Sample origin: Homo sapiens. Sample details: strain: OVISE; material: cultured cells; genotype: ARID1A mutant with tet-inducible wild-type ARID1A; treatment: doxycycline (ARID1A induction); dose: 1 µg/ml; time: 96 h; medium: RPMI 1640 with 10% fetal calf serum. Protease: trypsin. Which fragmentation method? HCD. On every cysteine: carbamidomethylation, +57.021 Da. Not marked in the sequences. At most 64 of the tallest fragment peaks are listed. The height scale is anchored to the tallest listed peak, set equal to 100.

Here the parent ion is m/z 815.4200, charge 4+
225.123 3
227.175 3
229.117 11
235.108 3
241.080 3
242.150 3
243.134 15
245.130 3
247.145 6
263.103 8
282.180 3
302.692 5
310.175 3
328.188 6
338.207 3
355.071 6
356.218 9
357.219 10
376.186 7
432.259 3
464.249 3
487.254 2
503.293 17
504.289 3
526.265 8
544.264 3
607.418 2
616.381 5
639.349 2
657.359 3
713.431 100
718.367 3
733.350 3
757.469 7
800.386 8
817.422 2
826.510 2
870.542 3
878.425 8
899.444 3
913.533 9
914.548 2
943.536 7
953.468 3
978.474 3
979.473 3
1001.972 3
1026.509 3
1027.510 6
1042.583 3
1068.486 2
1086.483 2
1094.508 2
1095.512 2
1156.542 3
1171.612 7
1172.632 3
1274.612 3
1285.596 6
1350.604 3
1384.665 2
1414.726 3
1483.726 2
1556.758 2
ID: ELLMGIFEMGWEKPSPIQEESIPIALSGR isolated at M+1 - fairly confident, 85%
Mods: none; Chemical formula: C147H233N35O44S2; Bond coverage: 12 of 28; Protein match: Probable ATP-dependent RNA helicase DDX6 (DDX6, P26196); Stretches of unproven order: E1-L2, G5-I6, F7-Q18, L26-R29
Interpreted peaks:
* 713.43 = y7
* 503.29 = y5
* 243.13 = b2
* 357.22 = y7(2+)
* 356.22 = b3
* 913.53 = y9
* 526.27 = b5-H2O
* 1171.61 = y11
* 616.38 = y6
* 338.21 = b3-H2O
* 227.18 = int. LL
* 245.13 = int. LM
* 1042.58 = y10
* 282.18 = int. PIA
* 242.15 = int. IQ
* 432.26 = y4
* 225.12 = b2-H2O
* 657.36 = b6
* 639.35 = b6-H2O
* 826.51 = y8
* 487.25 = b4